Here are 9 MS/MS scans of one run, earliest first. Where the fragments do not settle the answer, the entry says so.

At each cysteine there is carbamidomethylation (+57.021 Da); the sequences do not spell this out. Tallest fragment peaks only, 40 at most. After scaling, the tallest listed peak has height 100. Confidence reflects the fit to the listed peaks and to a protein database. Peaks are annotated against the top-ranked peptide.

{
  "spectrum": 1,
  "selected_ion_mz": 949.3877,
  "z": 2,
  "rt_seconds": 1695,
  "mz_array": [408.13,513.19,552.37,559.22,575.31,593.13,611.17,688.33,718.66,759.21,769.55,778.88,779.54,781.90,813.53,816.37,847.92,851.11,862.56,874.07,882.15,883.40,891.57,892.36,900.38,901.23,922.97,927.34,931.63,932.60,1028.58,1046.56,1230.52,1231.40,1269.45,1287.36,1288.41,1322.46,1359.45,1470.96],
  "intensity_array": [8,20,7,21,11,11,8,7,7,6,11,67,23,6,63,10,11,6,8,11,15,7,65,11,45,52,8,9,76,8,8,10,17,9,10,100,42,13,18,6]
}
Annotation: 559.22 y5 | 688.33 y6 | 759.21 y7 | 816.37 y8 | 1046.56 y10 | 1230.52 y12 | 1287.36 y13 | 778.88 y16(2+) | 862.56 y17(2+) | 611.17 b6 | 927.34 y9-H2O | 1028.58 y10-H2O | 1269.45 y13-H2O | 813.53 y17-H3PO4(2+) | 513.19 b6-H3PO4 | 593.13 b6-H2O | 1322.46 b14-NH3 | 900.38 parent-H3PO4(2+) | 1231.40 y12+i | 1288.41 y13+i
Likeliest peptide: SSS(ph)PTAGPSTEGAEGPEEK
Chance of being right: 85%
Runners-up: S(ph)SSPTAGPSTEGAEGPEEK, probability 10%
Calculated monoisotopic mass: 1896.7626 Da | Bonds covered: 9 of 18

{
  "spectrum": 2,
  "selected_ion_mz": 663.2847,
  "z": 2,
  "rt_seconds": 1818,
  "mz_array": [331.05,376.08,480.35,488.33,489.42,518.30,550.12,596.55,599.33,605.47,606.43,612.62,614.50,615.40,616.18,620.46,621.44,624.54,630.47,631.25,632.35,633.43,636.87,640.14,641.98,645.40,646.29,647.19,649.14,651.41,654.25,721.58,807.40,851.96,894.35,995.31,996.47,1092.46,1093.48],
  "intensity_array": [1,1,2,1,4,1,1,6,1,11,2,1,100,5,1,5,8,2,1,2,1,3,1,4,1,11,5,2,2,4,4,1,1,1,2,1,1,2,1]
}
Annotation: 489.42 y5 | 633.43 y7 | 894.35 y10 | 614.50 parent-H3PO4(2+)
Likeliest peptide: YS(ph)TSSSSGLTAGK
Chance of being right: 95%
Runners-up: n/a
Calculated monoisotopic mass: 1324.5548 Da | Bonds covered: 3 of 12

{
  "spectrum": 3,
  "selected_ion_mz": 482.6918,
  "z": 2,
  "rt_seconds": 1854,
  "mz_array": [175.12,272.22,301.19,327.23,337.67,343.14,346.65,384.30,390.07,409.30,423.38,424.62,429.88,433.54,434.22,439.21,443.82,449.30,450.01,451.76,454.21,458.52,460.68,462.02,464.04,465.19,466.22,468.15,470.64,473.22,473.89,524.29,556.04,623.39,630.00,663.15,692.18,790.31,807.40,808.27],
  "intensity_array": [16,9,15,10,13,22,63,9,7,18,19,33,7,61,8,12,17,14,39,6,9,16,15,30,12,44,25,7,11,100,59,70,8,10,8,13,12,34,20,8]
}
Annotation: 409.30 y3 | 524.29 y4 | 623.39 y5 | 790.31 y6 | 439.21 y7(2+) | 556.04 b5 | 390.07 y7-H3PO4(2+) | 343.14 b4-H3PO4 | 175.12 b2 or y1 | 346.65 y6-H3PO4(2+) or b7-H3PO4(2+) | 433.54 parent-H3PO4(2+) | 473.22 parent-H2O(2+)
Likeliest peptide: SSS(ph)VDSFR
Chance of being right: 90%
Runners-up: SS(ph)SVDSFR, probability 10%
Calculated monoisotopic mass: 963.3699 Da | Bonds covered: 5 of 7

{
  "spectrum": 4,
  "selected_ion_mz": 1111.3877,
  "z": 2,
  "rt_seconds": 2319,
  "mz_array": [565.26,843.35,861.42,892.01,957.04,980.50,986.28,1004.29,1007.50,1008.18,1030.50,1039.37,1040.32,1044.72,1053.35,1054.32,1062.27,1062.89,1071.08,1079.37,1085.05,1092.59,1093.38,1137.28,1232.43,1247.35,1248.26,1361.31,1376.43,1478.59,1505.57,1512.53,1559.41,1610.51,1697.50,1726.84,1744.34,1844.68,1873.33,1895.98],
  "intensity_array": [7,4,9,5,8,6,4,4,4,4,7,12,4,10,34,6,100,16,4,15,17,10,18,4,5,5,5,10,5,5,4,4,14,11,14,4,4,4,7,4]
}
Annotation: 565.26 y5 | 861.42 y7 | 1137.28 y9 | 1610.51 y13 | 1697.50 y14 | 1844.68 y15 | 980.50 y16(2+) | 957.04 b8 | 1085.05 b9 | 1232.43 b10 | 1361.31 b11 | 1744.34 b14 | 1873.33 b15 | 1044.72 b17(2+) | 843.35 y7-H2O | 892.01 y8-H3PO4 | 1039.37 y9-H3PO4 | 1247.35 y10-H2O | 1248.26 y10-NH3 | 1376.43 y11-H2O | 1505.57 y12-H2O | 1512.53 y13-H3PO4 | 1559.41 b13-H3PO4 | 1062.27 parent-H3PO4(2+) | 1040.32 y9-H3PO4+i
Likeliest peptide: M(ox)DDFSSEEQFES(ph)ESESKD
Chance of being right: 80%
Runners-up: M(ox)DDFSSEEQFESES(ph)ESKD, probability 10%; M(ox)DDFSSEEQFESESES(ph)KD, probability 10%

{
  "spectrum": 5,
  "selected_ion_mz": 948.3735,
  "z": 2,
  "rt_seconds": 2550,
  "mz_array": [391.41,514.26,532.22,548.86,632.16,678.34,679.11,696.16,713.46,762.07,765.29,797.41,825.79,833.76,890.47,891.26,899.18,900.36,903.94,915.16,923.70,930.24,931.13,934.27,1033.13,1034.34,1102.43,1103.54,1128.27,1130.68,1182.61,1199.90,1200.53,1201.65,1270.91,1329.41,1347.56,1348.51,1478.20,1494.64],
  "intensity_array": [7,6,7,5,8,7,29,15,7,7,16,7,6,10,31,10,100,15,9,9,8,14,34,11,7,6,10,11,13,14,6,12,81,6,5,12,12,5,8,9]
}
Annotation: 391.41 y3 | 1103.54 y9 | 1200.53 y10 | 1347.56 y11 | 1494.64 y12 | 797.41 y13(2+) | 825.79 y14(2+) | 696.16 b6 | 1102.43 y10-H3PO4 | 1182.61 y10-H2O | 532.22 b5-NH3 | 678.34 b6-H2O | 679.11 b6-NH3 | 1130.68 b11-H3PO4 | 765.29 y6 or a7 | 899.18 parent-H3PO4(2+) | 1201.65 y10+i | 1348.51 y11+i
Likeliest peptide: MNGVM(ox)FPGNS(ph)PNYTDR
Chance of being right: 90%
Runners-up: M(ox)NGVMFPGNS(ph)PNYTDR, probability 5%
Calculated monoisotopic mass: 1894.7379 Da | Bonds covered: 7 of 15

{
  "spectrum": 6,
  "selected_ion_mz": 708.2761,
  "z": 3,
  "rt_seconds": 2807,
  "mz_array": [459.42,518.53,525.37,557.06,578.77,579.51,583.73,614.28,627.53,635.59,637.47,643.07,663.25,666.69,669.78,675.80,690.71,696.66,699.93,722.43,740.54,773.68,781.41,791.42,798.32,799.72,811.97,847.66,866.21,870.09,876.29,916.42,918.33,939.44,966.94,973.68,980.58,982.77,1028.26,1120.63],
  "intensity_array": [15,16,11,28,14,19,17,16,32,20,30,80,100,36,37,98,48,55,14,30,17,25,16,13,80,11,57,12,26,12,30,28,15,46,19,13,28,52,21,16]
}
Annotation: 798.32 y6 | 1028.26 y8 | 578.77 y9(2+) | 643.07 y10(2+) | 791.42 y12(2+) | 583.73 y13(3+) | 918.33 y14(2+) | 982.77 y15(2+) | 966.94 b8 | 663.25 b11(2+) | 939.44 b15(2+) | 614.28 b11-H3PO4(2+) | 675.80 parent-H3PO4(3+)
Likeliest peptide: ASESS(ph)S(ph)EEKDDYEIFVK
Chance of being right: 40%
Runners-up: ASES(ph)SS(ph)EEKDDYEIFVK, probability 40%; ASES(ph)S(ph)SEEKDDYEIFVK, probability 15%

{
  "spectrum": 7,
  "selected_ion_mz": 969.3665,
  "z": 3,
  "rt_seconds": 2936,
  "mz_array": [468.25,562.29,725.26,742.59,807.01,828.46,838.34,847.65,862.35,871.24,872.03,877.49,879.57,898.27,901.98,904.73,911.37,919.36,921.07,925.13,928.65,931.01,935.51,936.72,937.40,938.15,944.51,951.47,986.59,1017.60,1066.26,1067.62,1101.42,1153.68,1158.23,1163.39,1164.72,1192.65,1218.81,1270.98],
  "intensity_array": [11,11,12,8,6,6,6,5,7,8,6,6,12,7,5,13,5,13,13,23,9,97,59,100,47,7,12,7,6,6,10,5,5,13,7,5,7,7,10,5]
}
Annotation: 562.29 y4 | 725.26 y5 | 838.34 y6 | 935.51 y7 | 468.25 y7(2+) | 1066.26 y8 | 1153.68 y9 | 742.59 y12(2+) | 807.01 y13(2+) | 871.24 y14(2+) | 1017.60 y16(2+) | 1158.23 y19(2+) | 877.49 b15(2+) | 921.07 b16(2+) | 1192.65 y20-H3PO4(2+) | 828.46 b15-H3PO4(2+) | 936.72 parent-H3PO4(3+)
Likeliest peptide: YSSSS(ph)GGS(ph)YEEEKSDSMPLYSNWR
Chance of being right: 10%
Runners-up: YS(ph)SSSGGS(ph)YEEEKSDSMPLYSNWR, probability 10%; YSS(ph)SSGGS(ph)YEEEKSDSMPLYSNWR, probability 10%; YSSS(ph)SGGS(ph)YEEEKSDSMPLYSNWR, probability 10%

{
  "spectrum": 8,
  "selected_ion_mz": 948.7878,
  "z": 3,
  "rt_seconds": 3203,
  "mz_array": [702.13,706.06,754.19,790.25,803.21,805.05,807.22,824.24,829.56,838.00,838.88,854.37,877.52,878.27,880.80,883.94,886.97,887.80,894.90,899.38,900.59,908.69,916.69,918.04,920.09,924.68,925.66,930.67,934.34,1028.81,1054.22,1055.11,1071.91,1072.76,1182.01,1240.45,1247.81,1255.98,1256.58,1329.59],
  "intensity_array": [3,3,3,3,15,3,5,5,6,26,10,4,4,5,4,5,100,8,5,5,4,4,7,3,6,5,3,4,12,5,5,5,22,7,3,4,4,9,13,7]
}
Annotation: 803.21 y14(2+) | 1255.98 y24(2+) | 1329.59 y25(2+) | 934.34 y17-H2O(2+) | 838.00 y16-H3PO4(2+) or y24(3+) | 886.97 y16(2+) or y25(3+) | 1071.91 y20(2+) or b21-H3PO4(2+)
Likeliest peptide: SVFPATVSAVLPAPS(ph)PCSS(ph)PKTGLSAR
Chance of being right: 45%
Runners-up: SVFPATVSAVLPAPS(ph)PCS(ph)SPKTGLSAR, probability 25%; SVFPATVSAVLPAPSPCS(ph)S(ph)PKTGLSAR, probability 10%

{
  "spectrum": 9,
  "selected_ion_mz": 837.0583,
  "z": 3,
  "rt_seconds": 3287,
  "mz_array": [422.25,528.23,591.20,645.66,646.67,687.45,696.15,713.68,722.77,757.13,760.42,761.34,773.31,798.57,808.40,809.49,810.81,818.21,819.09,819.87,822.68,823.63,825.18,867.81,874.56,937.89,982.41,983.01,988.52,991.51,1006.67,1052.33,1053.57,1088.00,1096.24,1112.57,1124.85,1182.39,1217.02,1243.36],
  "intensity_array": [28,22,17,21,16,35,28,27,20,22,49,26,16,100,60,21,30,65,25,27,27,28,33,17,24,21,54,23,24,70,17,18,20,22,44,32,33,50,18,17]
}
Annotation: 528.23 y5 | 773.31 y7 | 874.56 y8 | 988.52 y9 | 823.63 b7 | 818.21 b14(2+) | 991.51 b17(2+) | 1124.85 b20(2+) | 1182.39 b21(2+) | 1006.67 y18-H2O(2+) | 696.15 b12-H2O(2+) | 819.87 b15-H3PO4(2+)
Likeliest peptide: AQLS(ph)KQSSFAS(ph)LLNTNMPIGNK
Chance of being right: 35%
Runners-up: AQLS(ph)KQS(ph)SFASLLNTNMPIGNK, probability 20%; AQLS(ph)KQSS(ph)FASLLNTNMPIGNK, probability 15%; AQLSKQSS(ph)FAS(ph)LLNTNMPIGNK, probability 5%

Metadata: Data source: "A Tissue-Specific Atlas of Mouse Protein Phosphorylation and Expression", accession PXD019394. The origin of the sample is Mus musculus. The protease used was trypsin. Acquisition: CID on LTQ Orbitrap. MS2 resolution: low (0.5 m/z tolerance).